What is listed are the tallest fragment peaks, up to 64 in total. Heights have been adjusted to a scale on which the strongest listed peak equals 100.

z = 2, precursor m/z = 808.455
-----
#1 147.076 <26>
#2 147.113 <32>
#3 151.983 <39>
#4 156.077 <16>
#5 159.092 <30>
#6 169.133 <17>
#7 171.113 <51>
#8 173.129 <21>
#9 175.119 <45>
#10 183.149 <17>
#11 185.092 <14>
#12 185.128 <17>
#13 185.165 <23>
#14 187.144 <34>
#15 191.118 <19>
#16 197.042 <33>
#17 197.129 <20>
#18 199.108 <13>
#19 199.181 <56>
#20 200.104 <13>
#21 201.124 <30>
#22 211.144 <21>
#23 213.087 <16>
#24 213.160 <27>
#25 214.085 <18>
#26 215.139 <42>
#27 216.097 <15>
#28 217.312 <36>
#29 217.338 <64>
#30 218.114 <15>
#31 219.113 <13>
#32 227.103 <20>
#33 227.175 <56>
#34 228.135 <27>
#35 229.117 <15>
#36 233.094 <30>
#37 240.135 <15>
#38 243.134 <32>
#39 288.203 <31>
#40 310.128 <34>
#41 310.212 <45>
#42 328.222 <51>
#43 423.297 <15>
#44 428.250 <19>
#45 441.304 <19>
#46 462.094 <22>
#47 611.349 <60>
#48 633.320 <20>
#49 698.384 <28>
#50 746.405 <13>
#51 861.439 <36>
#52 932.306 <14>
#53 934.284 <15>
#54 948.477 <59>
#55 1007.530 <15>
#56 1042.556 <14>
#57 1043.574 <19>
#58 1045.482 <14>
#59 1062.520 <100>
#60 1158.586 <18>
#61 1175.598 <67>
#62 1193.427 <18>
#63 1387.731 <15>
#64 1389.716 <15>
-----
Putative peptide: LLTLLNSYSPPELR
Est. probability: 0.99
Monoisotopic mass: 1614.8981 Da; Explained intensity: 41%; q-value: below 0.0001; Measured neutral mass: 1614.895 Da
Peak identities:
-----
#1 147.076 <26> "unassigned"
#2 147.113 <32> "unassigned"
#3 151.983 <39> "unassigned"
#4 156.077 <16> "unassigned"
#5 159.092 <30> "unassigned"
#6 169.133 <17> "unassigned"
#7 171.113 <51> "unassigned"
#8 173.129 <21> "unassigned"
#9 175.119 <45> "y1"
#10 183.149 <17> "unassigned"
#11 185.092 <14> "unassigned"
#12 185.128 <17> "unassigned"
#13 185.165 <23> "unassigned"
#14 187.144 <34> "unassigned"
#15 191.118 <19> "unassigned"
#16 197.042 <33> "unassigned"
#17 197.129 <20> "unassigned"
#18 199.108 <13> "unassigned"
#19 199.181 <56> "a2"
#20 200.104 <13> "unassigned"
#21 201.124 <30> "unassigned"
#22 211.144 <21> "unassigned"
#23 213.087 <16> "unassigned"
#24 213.160 <27> "unassigned"
#25 214.085 <18> "unassigned"
#26 215.139 <42> "unassigned"
#27 216.097 <15> "unassigned"
#28 217.312 <36> "unassigned"
#29 217.338 <64> "unassigned"
#30 218.114 <15> "unassigned"
#31 219.113 <13> "unassigned"
#32 227.103 <20> "unassigned"
#33 227.175 <56> "b2"
#34 228.135 <27> "unassigned"
#35 229.117 <15> "unassigned"
#36 233.094 <30> "unassigned"
#37 240.135 <15> "unassigned"
#38 243.134 <32> "unassigned"
#39 288.203 <31> "y2"
#40 310.128 <34> "unassigned"
#41 310.212 <45> "b3-H2O"
#42 328.222 <51> "b3"
#43 423.297 <15> "b4-H2O"
#44 428.250 <19> "LLNS internal"
#45 441.304 <19> "b4"
#46 462.094 <22> "unassigned"
#47 611.349 <60> "y5"
#48 633.320 <20> "unassigned"
#49 698.384 <28> "y6"
#50 746.405 <13> "unassigned"
#51 861.439 <36> "y7"
#52 932.306 <14> "unassigned"
#53 934.284 <15> "unassigned"
#54 948.477 <59> "y8"
#55 1007.530 <15> "unassigned"
#56 1042.556 <14> "unassigned"
#57 1043.574 <19> "unassigned"
#58 1045.482 <14> "y9-NH3"
#59 1062.520 <100> "y9"
#60 1158.586 <18> "y10-NH3"
#61 1175.598 <67> "y10"
#62 1193.427 <18> "unassigned"
#63 1387.731 <15> "unassigned"
#64 1389.716 <15> "y12"
-----

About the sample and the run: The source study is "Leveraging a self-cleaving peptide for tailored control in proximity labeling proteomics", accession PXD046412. Species sampled: Homo sapiens. Sample details: material: cells; extract: streptavidin pull-down of biotinylated proteins. Digestion of the proteins employed trypsin. Mass spectrometer used: Q Exactive HF. The peak lists were processed by MaxQuant, which moves fragments of known charge to their 1+ m/z.